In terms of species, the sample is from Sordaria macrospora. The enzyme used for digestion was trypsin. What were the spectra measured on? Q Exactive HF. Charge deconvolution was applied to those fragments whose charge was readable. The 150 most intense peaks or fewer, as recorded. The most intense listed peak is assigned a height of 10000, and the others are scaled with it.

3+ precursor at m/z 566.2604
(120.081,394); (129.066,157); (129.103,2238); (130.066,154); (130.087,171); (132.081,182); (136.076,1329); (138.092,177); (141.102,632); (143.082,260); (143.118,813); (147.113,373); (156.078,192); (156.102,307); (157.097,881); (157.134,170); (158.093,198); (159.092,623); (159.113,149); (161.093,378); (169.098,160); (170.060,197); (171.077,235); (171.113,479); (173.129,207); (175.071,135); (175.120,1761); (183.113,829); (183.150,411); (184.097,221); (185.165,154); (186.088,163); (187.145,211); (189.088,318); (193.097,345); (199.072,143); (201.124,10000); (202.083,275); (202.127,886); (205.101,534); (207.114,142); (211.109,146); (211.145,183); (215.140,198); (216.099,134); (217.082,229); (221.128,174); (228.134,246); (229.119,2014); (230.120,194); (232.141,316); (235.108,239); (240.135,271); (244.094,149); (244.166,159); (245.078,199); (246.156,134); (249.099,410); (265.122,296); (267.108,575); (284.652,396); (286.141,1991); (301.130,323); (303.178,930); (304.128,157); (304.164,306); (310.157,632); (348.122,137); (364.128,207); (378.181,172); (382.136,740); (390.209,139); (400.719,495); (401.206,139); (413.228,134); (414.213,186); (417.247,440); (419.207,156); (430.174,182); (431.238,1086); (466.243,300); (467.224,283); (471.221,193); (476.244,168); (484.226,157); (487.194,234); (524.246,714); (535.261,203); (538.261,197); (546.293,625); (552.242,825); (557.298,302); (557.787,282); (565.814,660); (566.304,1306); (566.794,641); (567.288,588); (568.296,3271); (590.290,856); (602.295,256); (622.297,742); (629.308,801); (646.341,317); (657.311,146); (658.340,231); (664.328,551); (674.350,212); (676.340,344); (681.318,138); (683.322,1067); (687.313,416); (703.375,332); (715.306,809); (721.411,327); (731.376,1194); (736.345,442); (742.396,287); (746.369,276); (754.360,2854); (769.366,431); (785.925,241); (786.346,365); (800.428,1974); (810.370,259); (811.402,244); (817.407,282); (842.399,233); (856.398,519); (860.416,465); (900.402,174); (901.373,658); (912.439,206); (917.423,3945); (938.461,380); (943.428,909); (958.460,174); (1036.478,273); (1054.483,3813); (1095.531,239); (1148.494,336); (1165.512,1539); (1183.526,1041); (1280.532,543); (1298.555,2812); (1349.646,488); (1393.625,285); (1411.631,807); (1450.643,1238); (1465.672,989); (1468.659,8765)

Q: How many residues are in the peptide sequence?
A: Number of residues: 15.

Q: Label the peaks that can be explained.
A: 175.120 is y1, 232.141 is y2, 303.178 is y3, 431.238 is y4, 568.296 is y5, 284.652 is y5++, 683.322 is y6, 754.360 is y7, 917.423 is y8, 1054.483 is y9, 1183.526 is y10, 1298.555 is y11, 1411.631 is y12, 471.221 is y12+++, 1468.659 is y13, 229.119 is b2, 286.141 is b3, 158.093 is y1-NH3, 413.228 is y4-H2O, 414.213 is y4-NH3, 736.345 is y7-H2O, 900.402 is y8-NH3, 1036.478 is y9-H2O, 1165.512 is y10-H2O, 1280.532 is y11-H2O, 1393.625 is y12-H2O, 1450.643 is y13-H2O, 211.109 is b2-H2O, 201.124 is a2, 129.066 is int AG, 143.118 is int LG-CO, 171.113 is int LG, 207.114 is int YA-CO, 217.082 is int DE-CO, 235.108 is int YA, 245.078 is int DE, 249.099 is int EH-H2O, 267.108 is int EH, 301.130 is int HY, 364.128 is int DEH-H2O, 382.136 is int DEH, 430.174 is int EHY, 487.194 is int HYAD, 136.076 is Y immonium, 202.127 is a2 isotope, 230.120 is b2 isotope

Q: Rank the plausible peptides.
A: DLGLDEHYADHQAGR [99%]